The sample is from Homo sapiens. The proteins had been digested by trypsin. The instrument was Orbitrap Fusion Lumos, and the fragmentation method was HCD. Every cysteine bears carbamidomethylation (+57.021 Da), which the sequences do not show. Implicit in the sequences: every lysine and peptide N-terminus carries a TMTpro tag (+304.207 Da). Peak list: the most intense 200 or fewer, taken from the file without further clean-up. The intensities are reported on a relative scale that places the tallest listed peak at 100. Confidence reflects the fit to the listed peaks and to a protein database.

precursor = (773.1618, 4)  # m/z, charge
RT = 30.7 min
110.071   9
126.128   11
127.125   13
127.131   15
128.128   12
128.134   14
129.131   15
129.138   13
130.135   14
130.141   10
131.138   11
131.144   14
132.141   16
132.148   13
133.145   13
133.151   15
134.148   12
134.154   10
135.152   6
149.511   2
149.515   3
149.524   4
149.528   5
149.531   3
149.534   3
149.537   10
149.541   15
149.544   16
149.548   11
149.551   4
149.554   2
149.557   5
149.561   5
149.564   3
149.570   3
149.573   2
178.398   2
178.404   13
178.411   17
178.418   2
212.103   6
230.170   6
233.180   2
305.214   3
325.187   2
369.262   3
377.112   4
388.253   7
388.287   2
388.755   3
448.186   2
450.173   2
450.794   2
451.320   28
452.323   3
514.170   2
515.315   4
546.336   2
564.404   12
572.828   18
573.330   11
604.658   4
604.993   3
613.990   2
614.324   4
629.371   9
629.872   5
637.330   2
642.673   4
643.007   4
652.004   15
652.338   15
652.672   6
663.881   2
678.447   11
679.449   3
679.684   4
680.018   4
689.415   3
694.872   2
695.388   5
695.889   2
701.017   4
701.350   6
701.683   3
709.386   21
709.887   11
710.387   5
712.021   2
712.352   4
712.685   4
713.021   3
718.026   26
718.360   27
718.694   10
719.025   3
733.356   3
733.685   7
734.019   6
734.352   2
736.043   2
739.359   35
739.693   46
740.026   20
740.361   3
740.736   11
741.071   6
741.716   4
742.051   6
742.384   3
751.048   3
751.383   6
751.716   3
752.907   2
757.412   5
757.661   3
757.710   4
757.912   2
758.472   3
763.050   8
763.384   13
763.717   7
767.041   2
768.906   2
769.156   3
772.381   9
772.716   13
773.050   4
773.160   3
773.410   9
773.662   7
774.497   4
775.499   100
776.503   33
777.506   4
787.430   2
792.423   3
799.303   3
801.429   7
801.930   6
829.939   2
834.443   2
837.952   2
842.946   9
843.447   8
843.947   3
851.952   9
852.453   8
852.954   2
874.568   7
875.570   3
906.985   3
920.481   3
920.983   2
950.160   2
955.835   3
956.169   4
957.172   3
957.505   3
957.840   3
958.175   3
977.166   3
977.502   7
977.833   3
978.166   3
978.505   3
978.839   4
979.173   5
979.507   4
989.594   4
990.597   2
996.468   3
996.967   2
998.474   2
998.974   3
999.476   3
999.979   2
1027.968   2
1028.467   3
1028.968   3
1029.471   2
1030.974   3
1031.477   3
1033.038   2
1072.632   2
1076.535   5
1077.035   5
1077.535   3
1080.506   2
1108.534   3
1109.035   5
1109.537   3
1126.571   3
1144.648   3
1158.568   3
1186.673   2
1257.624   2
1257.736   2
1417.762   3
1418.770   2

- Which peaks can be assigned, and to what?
  y1+ (451.320) | y2+ (564.404) | y3+ (678.447) | y4+ (775.499) | y4++ (388.253) | y5+ (874.568) | y6+ (989.594) | b1++ (369.262) | b2++ (450.794) | b3++ (515.315) | b4+ (1144.648) | b4++ (572.828) | b5+ (1257.736) | b5++ (629.371) | b6+ (1417.762) | b6++ (709.386) | b8++ (801.429) | b9++ (851.952) | b10++ (920.481) | b10+++ (613.990) | b11++ (977.502) | b11+++ (652.004) | b12+++ (701.017) | b13++ (1108.534) | b13+++ (739.359) | y4-NH3+ (758.472) | y7-CH4SO+ (1072.632) | y8-CH4SO+ (1186.673) | b8-H2O++ (792.423) | b9-H2O++ (842.946) | parent-NH3++++ (768.906) | parent++++ (773.160) | int. PN (212.103) | int. PNI (325.187) | int. NM[Oxidation]D (377.112) | int. HNM[Oxidation]D (514.170) | imm(H) (110.071) | whole tag (305.214) | reporter ion (126.128) | reporter ion (127.125) | reporter ion (127.131) | reporter ion (128.128) | reporter ion (128.134) | reporter ion (129.131) | reporter ion (129.138) | reporter ion (130.135) | reporter ion (130.141) | reporter ion (131.138) | reporter ion (131.144) | reporter ion (132.141) | reporter ion (132.148) | reporter ion (133.145) | reporter ion (133.151) | reporter ion (134.148) | reporter ion (134.154) | reporter ion (135.152) | y4++ isotope (388.755) | y1+ isotope (452.323) | b4++ isotope (573.330) | b10+++ isotope (614.324) | b5++ isotope (629.872) | b11+++ isotope (652.338) | b11+++ 2nd isotope (652.672) | y3+ isotope (679.449) | b12+++ isotope (701.350) | b12+++ 2nd isotope (701.683) | b6++ isotope (709.887) | b6++ 2nd isotope (710.387) | b13+++ isotope (739.693) | b13+++ 2nd isotope (740.026) | b13+++ 3rd isotope (740.361) | parent-NH3++++ isotope (769.156) | parent++++ isotope (773.410) | parent++++ 2nd isotope (773.662) | y4+ isotope (776.503) | y4+ 2nd isotope (777.506) | b8++ isotope (801.930) | b9-H2O++ isotope (843.447) | b9-H2O++ 2nd isotope (843.947) | b9++ isotope (852.453) | b9++ 2nd isotope (852.954) | y5+ isotope (875.570) | b10++ isotope (920.983) | y6+ isotope (990.597) | b13++ isotope (1109.035) | b13++ 2nd isotope (1109.537) | b6+ isotope (1418.770)

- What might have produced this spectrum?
  KYEDICPSTHNM[Oxidation]DVPNIK
Estimated confidence: firm

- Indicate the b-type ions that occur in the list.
  b1, b2, b3, b4, b5, b6, b8, b9, b10, b11, b12 and b13.

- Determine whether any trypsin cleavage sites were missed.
  Yes: after K1 (1 in all).